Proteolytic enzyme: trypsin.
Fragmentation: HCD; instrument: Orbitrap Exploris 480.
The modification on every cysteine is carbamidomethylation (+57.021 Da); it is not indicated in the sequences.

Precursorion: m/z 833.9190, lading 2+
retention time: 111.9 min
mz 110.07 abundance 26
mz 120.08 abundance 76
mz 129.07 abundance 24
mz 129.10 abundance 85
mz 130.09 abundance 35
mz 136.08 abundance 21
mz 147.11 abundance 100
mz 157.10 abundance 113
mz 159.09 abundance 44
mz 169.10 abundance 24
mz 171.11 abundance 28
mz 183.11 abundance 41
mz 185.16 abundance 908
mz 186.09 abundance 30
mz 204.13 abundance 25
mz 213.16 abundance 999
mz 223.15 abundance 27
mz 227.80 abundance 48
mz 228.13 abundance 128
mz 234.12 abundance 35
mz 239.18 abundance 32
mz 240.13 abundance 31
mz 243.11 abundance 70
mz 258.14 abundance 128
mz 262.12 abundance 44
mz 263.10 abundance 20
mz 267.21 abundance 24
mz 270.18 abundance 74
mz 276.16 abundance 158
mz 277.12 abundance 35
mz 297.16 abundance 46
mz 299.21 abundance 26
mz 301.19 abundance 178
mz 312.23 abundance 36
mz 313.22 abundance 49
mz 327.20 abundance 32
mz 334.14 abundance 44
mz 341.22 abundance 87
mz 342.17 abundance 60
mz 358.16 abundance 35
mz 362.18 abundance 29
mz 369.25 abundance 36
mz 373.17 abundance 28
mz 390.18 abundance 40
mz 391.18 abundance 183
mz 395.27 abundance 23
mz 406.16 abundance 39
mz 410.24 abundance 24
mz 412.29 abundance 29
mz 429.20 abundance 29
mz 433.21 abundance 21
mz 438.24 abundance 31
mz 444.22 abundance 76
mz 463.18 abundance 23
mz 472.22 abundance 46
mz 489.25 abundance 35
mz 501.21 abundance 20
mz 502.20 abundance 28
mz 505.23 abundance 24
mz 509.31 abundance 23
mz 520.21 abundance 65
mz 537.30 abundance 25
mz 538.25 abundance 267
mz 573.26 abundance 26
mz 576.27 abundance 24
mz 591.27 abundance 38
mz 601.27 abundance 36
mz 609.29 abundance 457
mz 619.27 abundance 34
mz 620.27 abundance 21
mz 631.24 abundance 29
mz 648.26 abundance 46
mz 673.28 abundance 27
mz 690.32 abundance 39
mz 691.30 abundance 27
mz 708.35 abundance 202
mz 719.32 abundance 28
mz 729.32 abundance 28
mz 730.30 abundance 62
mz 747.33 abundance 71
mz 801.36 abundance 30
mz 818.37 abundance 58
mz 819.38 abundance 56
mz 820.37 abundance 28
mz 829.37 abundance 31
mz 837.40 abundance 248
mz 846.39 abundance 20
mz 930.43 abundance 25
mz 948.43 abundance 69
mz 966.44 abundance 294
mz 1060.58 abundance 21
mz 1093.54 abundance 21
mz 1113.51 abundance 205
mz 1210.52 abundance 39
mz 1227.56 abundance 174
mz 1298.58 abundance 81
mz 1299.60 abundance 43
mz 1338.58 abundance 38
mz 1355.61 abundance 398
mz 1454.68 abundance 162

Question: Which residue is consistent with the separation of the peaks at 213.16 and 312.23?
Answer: Observed 99.07, residue mass 99.07, matched to valine (V).

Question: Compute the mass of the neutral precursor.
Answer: 1665.823 Da, obtained as 2 × (m/z − 1.00728).

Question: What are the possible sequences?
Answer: VLVGANFEEVAFDEK
Match confidence: confident
Lower-ranked matches: none close

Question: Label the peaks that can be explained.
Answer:
147.11,y1
276.16,y2
391.18,y3
538.25,y4
609.29,y5
708.35,y6
837.40,y7
966.44,y8
1113.51,y9
1227.56,y10
1298.58,y11
1355.61,y12
1454.68,y13
213.16,b2
312.23,b3
369.25,b4
129.10,y1-H2O
130.09,y1-NH3
258.14,y2-H2O
373.17,y3-H2O
819.38,y7-H2O
820.37,y7-NH3
948.43,y8-H2O
1210.52,y10-NH3
1338.58,y12-NH3
719.32,y13-NH3^2
537.30,b6-NH3
185.16,a2
129.07,int. GA
157.10,int. VG
171.11,int. VA
186.09,int. AN
228.13,int. VGA
234.12,int. NF-CO
243.11,int. GAN
262.12,int. NF
263.10,int. FD
270.18,int. LVG
277.12,int. FE
334.14,int. AFD
341.22,int. LVGA
342.17,int. VGAN
358.16,int. EEV
390.18,int. GANF
406.16,int. FEE
429.20,int. EEVA
433.21,int. VAFD
463.18,int. AFDE
505.23,int. FEEV
520.21,int. NFEE
120.08,imm(F)

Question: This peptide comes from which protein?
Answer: Protein disulfide-isomerase (P4hb, P09103), residues 373 to 387.

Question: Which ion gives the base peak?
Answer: That's b2 at m/z 213.16, in other words the first 2 residues (VL), charge 1+.

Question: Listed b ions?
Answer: b2, b3 and b4.